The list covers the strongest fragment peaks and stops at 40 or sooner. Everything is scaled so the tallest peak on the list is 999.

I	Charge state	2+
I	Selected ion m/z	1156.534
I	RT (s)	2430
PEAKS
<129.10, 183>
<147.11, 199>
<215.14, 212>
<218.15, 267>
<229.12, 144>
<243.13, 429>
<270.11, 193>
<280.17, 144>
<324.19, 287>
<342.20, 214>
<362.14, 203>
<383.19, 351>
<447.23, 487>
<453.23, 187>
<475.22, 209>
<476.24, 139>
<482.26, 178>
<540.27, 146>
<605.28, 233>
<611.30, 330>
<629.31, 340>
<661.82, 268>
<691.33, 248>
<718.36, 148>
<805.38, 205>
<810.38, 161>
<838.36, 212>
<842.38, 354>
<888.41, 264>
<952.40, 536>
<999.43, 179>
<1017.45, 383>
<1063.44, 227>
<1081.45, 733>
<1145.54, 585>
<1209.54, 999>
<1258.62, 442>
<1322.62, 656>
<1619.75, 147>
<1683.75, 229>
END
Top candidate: ELVESAPC[Trioxidation]IIKENM[Oxidation]SQEEAK, probability 85% / other, probability 15%
Chemical formula: C94H158N24O39S2 | Calculated monoisotopic mass: 2311.0559 Da | Bond coverage: 13 of 19 | Organism: Prevotella intermedia | Precursor neutral mass: 2311.053 Da
Fragment annotation:
y(1): 147.11
y(2): 218.15
y(4): 476.24
y(6): 691.33
y(7): 838.36
y(8): 952.40
y(9): 1081.45
y(10): 1209.54
y(10)(2+): 605.28
y(11): 1322.62
y(11)(2+): 661.82
y(12)(2+): 718.36
y(14): 1683.75
y(14)(2+): 842.38
b(2): 243.13
b(3): 342.20
b(6): 629.31
y(1)-18: 129.10
y(8)-64: 888.41
y(9)-64: 1017.45
y(9)-18: 1063.44
y(10)-64: 1145.54
y(11)-64: 1258.62
y(14)-64: 1619.75
y(14)-64(2+): 810.38
b(3)-18: 324.19
b(4)-18: 453.23
b(5)-18: 540.27
b(6)-18: 611.30
a(2): 215.14
int VE: 229.12
int PC[Trioxidation]I: 362.14
int PC[Trioxidation]II: 475.22

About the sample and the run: The sample analysed here came from Prevotella intermedia ATCC 25611 = DSM 20706. The sample: strain: ATCC 25611. Cleaved with trypsin. Mass spectrometer used: Orbitrap Fusion Lumos.